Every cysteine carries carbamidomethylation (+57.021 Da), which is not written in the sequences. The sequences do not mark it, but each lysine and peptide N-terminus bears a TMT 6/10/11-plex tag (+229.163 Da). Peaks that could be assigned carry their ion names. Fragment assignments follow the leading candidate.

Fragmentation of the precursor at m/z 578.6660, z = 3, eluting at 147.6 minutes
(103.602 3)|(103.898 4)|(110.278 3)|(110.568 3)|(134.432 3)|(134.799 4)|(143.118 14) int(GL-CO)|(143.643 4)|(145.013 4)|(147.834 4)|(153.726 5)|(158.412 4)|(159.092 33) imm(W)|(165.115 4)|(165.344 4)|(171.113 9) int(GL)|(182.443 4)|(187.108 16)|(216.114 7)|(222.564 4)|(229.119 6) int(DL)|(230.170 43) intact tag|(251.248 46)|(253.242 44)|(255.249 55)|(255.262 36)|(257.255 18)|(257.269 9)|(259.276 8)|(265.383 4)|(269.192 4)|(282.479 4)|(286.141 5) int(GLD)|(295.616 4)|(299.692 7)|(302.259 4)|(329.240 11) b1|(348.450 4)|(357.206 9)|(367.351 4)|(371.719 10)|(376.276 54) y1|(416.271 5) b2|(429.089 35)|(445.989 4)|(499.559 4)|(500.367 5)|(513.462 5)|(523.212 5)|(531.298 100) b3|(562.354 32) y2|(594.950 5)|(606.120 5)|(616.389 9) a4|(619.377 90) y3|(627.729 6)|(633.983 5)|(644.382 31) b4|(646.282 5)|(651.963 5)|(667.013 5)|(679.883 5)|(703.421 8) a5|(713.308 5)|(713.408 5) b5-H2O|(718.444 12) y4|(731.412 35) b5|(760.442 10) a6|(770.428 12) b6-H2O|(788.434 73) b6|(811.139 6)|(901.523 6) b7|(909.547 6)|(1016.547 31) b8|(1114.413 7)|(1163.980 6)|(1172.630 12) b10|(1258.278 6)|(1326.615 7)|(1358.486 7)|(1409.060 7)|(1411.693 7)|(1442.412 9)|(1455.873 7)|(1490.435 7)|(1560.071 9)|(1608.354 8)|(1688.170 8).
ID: VSDLSGLDVGWK (high)
Modified residues: only the fixed ones
Molecular formula: C73[13C]8H130N16[15N]2O23
Mass error: -0.2 ppm
Share of listed intensity explained: 54%
Bond coverage: 11 of 11
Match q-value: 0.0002
Neutral mass: 1732.976 Da

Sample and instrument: The sample derives from Cyprinodon variegatus. Conditions of this sample: run type: fraction series; material: liver; sex: male; TMT mix: 5 ethinyl estradiol 100 ng/L pools and 5 solvent control (DMSO) pools; time: 7 days exposure. Peptides were produced with trypsin as the protease. The instrument was LTQ Orbitrap Elite.